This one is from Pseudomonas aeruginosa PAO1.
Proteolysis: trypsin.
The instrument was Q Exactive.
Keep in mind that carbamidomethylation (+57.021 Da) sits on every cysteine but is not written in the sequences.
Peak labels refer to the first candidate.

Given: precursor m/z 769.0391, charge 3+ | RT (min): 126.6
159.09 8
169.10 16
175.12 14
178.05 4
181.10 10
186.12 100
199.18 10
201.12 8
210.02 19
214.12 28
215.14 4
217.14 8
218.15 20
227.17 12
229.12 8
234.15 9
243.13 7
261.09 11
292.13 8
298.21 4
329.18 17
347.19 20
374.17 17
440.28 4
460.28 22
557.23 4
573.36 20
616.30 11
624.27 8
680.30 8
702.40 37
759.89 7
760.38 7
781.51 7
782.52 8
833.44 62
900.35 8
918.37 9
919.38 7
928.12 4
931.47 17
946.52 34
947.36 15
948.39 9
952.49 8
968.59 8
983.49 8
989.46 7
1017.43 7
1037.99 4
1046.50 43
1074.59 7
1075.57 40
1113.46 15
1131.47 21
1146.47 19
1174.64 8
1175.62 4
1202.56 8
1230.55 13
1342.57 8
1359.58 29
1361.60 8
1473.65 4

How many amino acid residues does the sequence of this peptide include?
Length: 20 residues.

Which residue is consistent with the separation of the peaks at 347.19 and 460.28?
Measured gap 113.09 versus residue mass 113.08: a match to leucine or isoleucine (L/I).

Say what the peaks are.
a2: 186.12
y7: 833.44
y18²⁺: 1046.50
y9: 1075.57
y6: 702.40
y8: 946.52
b12: 1359.58
b2: 214.12
y4: 460.28
b10: 1131.47
y3: 347.19
y5: 573.36
y2: 218.15
int(EIM): 374.17
y3-H2O: 329.18
y16²⁺: 931.47
b10-H2O: 1113.46
b11: 1230.55
int(LI): 227.17
int(ME): 261.09
int(LI-CO): 199.18
int(VE): 229.12
b12²⁺: 680.30
y10: 1174.64
b12-NH3: 1342.57
y2-NH3: 201.12
int(EI): 243.13
int(EI-CO): 215.14
b10-H2O²⁺: 557.23
y18-NH3²⁺: 1037.99

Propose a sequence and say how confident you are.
{"NVDDMRESPSVEIMELIEAK": "very high, 99%"}

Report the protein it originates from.
UDP-N-acetyl-D-glucosamine 6-dehydrogenase (wbpA, G3XD94), residues 339 to 358.

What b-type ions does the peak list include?
b2, b10, b11 and b12.

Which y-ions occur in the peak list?
y2, y3, y4, y5, y6, y7, y8, y9, y10, y16 and y18.

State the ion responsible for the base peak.
The annotation at m/z 186.12 is a2, which stands for the first 2 residues (NV), charge 1+, minus CO.